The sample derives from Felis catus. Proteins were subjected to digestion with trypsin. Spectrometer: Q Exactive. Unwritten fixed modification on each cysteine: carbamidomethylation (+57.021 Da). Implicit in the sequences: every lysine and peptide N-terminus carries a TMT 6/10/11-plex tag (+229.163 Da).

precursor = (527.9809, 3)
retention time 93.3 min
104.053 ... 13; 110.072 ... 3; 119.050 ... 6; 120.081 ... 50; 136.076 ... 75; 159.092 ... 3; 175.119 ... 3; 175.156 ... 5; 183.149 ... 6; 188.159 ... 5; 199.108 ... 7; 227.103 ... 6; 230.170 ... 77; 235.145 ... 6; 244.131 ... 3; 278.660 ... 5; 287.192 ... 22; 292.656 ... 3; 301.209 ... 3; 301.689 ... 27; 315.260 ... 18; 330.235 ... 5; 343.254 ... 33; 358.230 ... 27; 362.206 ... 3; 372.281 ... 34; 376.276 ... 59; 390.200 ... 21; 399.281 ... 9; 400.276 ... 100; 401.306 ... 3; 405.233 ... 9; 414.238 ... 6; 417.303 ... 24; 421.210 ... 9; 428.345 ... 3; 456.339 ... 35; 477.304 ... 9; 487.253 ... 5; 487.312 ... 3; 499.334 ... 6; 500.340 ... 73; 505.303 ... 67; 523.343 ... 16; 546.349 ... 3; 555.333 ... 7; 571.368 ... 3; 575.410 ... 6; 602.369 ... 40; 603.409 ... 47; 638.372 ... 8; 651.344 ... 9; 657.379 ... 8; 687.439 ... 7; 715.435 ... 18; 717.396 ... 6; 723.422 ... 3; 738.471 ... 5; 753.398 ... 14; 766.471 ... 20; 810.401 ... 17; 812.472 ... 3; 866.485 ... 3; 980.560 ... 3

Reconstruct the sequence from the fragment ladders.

The precursor has m/z 527.9809 and charge 3+, which gives a neutral mass of 1580.921 Da.

y series, C-terminal residue first, counted from water plus a proton (19.018):
y1 376.276: +357.258 = K(+229.16)
y3 602.369: +226.093 = possibly E + P
y4 717.396: +115.027 = D
Between the last y ion and the whole peptide (MH+): 864.53 = unidentified residues

b series, N-terminal end first, starting from the mass of a proton (1.007):
b1 343.254: +342.247 = L/I with the terminal +229.16
b2 456.339: +113.085 = L/I
b3 603.409: +147.070 = F
b4 766.471: +163.062 = Y
b6 980.560: +214.089 = possibly D + V
From the last b ion to the whole peptide (MH+, less water): 583.36 = unidentified residues

Joining the ladders at b 766.471 and y 717.396: 99.07 = V

Together the steps give LLFYVD[226.093 Da]K, with each open stretch written as its mass. L is written for L/I.

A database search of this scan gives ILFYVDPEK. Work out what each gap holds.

PE weighs 226.095, for the gap of 226.093.
Whole peptide: calculated 1580.922 Da, measured 1580.921.

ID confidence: confident, 99%
Ions assigned: 376.28 is y1, 602.37 is y3, 301.69 is y3(2+), 717.40 is y4, 343.25 is b1, 456.34 is b2, 603.41 is b3, 766.47 is b4, 980.56 is b6, 487.31 is y2-H2O, 315.26 is a1, 428.35 is a2, 575.41 is a3, 738.47 is a4, 120.08 is F immonium, 136.08 is Y immonium, 230.17 is tag ion